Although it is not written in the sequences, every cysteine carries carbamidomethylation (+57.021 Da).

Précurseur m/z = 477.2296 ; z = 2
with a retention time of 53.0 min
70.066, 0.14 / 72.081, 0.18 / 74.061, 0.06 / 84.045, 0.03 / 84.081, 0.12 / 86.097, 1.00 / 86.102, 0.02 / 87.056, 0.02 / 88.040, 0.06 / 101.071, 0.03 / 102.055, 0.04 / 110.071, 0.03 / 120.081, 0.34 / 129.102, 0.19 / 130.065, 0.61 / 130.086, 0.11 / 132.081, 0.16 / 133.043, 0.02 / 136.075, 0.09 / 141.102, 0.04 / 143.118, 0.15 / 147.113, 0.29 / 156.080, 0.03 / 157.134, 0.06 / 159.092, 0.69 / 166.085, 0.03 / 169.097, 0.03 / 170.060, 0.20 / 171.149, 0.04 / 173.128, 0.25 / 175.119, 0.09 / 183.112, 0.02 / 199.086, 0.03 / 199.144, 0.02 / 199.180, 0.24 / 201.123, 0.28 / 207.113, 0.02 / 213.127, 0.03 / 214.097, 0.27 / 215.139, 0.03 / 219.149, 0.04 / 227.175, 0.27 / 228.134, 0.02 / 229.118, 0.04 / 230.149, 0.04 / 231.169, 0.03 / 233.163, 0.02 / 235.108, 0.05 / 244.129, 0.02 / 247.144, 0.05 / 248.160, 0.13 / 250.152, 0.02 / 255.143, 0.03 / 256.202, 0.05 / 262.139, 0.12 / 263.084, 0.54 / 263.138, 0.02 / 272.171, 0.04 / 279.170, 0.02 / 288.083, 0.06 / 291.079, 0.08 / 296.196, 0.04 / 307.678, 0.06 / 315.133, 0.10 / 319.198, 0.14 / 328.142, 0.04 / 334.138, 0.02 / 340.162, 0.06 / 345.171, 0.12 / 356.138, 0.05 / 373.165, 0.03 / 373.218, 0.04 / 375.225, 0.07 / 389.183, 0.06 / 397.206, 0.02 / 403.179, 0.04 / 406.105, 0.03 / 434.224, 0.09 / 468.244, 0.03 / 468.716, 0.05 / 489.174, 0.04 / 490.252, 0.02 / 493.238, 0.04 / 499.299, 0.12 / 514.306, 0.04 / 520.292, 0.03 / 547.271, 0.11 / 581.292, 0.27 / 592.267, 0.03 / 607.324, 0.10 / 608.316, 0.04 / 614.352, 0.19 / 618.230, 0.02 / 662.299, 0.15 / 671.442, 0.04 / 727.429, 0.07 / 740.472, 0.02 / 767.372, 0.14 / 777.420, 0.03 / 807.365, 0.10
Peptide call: WWFDATK, probability 99%
Modified residues: none
Elemental formula: C48H60N10O11
Calculated mass: 952.4443 Da
Backbone bonds with an ion: 6 of 6
Protein match: Spondin-1 (PSYICH_LOCUS11282, A0A9P0D2M9)
Location: 632-638
Protein's organism: Psylliodes chrysocephalus
Residues the ladder does not order: none
Fragment matches:
- 74.061: immonium T
- 84.081: immonium K-NH3
- 88.040: immonium D
- 120.081: immonium F
- 129.102: y(1)-H2O
- 130.086: y(1)-NH3
- 147.113: y(1)
- 159.092: immonium W
- 230.149: y(2)-H2O
- 248.160: y(2)
- 319.198: y(3)
- 334.138: FDA internal
- 345.171: a(2)
- 373.165: b(2)
- 434.224: y(4)
- 468.716: prec-NH3²⁺
- 581.292: y(5)
- 767.372: y(6)

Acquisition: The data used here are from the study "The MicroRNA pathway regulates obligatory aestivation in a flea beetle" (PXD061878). The sample comes from Psylliodes chrysocephalus. Experimental condition: material: whole body, adult females (pool of 4). The enzyme used for digestion was trypsin. MS instrument: Q Exactive | fragmentation: HCD.